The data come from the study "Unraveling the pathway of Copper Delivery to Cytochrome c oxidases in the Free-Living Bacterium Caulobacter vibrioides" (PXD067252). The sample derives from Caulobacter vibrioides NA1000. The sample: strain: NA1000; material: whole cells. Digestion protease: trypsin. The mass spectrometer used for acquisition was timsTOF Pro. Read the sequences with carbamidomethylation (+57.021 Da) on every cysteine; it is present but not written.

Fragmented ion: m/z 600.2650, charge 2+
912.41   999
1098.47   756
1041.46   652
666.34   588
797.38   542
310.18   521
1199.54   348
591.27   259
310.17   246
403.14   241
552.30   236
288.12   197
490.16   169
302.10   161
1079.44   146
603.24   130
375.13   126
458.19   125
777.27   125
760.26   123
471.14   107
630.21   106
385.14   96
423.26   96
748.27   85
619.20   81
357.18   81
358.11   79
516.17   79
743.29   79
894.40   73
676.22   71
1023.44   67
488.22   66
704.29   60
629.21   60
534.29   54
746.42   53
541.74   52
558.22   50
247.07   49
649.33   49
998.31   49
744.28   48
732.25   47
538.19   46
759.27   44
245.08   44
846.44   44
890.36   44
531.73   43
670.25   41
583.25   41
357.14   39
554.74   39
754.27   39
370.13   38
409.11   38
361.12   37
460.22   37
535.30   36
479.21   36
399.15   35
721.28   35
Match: TGEDMNEIYK
Estimated probability: 99%
Elemental formula: C50H78N12O20S | Calculated mass: 1198.5176 Da | Backbone bonds with an ion: 8 of 9 | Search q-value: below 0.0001 | Protein: L-serine dehydratase (CCNA_03206, A0A0H3CB11)
Peak assignments:
  912.41 y7
  1098.47 y9
  1041.46 y8
  666.34 y5
  797.38 y6
  310.18 y2
  591.27 p-H2O++
  403.14 b4
  552.30 y4
  288.12 b3
  490.16 EDMN internal
  302.10 GED internal
  375.13 MNE internal
  777.27 b7
  385.14 b4-H2O
  423.26 y3
  357.18 NEI internal
  516.17 b5-H2O
  894.40 y7-H2O
  1023.44 y8-H2O
  488.22 MNEI internal
  534.29 y4-H2O
  247.07 DM internal
  245.08 ED internal
  890.36 b8